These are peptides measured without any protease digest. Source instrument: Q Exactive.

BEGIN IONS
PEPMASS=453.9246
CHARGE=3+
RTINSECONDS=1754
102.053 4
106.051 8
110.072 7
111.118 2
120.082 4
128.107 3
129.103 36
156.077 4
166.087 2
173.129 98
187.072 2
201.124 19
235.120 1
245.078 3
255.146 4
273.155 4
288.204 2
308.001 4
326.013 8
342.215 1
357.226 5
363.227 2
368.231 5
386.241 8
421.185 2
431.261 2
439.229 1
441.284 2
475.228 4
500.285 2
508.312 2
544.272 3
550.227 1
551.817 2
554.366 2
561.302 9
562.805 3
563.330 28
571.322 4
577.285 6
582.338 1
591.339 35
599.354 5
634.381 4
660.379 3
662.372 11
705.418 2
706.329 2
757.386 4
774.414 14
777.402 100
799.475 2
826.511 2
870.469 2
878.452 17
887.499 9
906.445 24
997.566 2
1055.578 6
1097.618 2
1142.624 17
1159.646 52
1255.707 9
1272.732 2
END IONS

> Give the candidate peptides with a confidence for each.
1. SLGSKINVKVGGNS | confident

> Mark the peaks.
173.13: a2, 1159.65: y12, 201.12: b2, 1142.62: y12-NH3, 774.41: y8, 887.50: y9, 1255.71: y13-NH3, 561.30: y6, 386.24: internal LGSK, 106.05: y1, 571.32: y12-H2O²⁺, 255.15: internal GSK-H2O, 273.16: internal GSK, 757.39: y8-NH3, 544.27: y6-NH3, 1272.73: y13, 441.28: internal NVKV, 799.48: b8, 870.47: y9-NH3, 551.82: y11²⁺, 342.22: internal NVK

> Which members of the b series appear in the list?
b2 and b8.

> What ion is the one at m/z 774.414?
At m/z 774.414: y8, corresponding to the last 8 residues (NVKVGGNS), charge 1+.

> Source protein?
Complement C4-A (C4A, P0C0L4), residues 1361 to 1374; number of other genes with the same peptide: 1.